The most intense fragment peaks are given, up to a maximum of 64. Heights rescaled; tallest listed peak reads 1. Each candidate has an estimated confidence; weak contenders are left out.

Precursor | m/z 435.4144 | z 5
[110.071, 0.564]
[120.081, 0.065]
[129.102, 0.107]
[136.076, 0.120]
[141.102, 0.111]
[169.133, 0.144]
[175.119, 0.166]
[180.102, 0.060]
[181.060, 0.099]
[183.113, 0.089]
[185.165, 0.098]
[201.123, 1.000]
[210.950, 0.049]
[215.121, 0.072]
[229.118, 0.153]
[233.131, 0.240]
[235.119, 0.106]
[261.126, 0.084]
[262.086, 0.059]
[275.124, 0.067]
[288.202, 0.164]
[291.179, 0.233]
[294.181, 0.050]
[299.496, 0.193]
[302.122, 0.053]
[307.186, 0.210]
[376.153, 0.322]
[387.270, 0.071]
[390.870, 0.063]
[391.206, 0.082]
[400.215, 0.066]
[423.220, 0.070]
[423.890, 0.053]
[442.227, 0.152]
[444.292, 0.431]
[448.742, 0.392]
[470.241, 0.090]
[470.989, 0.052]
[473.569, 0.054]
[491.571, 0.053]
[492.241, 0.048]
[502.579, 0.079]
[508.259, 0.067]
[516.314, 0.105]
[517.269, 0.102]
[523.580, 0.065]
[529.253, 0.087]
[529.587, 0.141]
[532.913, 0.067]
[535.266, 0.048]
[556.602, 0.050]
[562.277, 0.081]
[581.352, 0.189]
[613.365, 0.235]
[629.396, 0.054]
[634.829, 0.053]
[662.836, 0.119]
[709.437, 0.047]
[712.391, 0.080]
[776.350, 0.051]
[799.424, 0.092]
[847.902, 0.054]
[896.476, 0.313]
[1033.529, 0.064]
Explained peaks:
- 110.071: immonium H
- 175.119: y1
- 201.123: a2
- 229.118: b2
- 233.131: LM[Oxidation]-CO internal
- 235.119: PH internal
- 261.126: LM[Oxidation] internal
- 262.086: NM[Oxidation] internal
- 275.124: HH internal
- 288.202: y2
- 291.179: y5^2
- 299.496: y8^3
- 376.153: b3
- 387.270: y3
- 390.870: y10^3
- 391.206: y7-H2O^2
- 400.215: y7^2
- 423.220: y11^3
- 442.227: y12^3
- 444.292: y4
- 448.742: y8^2
- 517.269: y9^2
- 529.253: y14^3
- 529.587: y14^3 13C
- 562.277: y15^3
- 581.352: y5
- 662.836: y12^2
- 712.391: y6
- 799.424: y7
- 896.476: y8
- 1033.529: y9
Plausible peptides:
1. DLM[Oxidation]IVNM[Oxidation]GPHHPSMHGVLR: 0.99
Mods: oxidation on M3 and oxidation on M7
Matched intensity: 69%
Backbone bonds with an ion: 16 of 18
Observed mass: 2172.036 Da

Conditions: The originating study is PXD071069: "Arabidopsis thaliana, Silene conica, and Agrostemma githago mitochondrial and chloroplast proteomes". The sample: organism: Arabidopsis thaliana; strain: Col-0; material: purified chloroplasts from rosette leaves; time: about 9 weeks after sowing; medium: potting mix, short day (10 h light); extract: PreOmics iST lysis, S-trap tryptic digest. Protease for the digest: trypsin. The mass spectrometer used was Q Exactive HF, with HCD as the fragmentation method.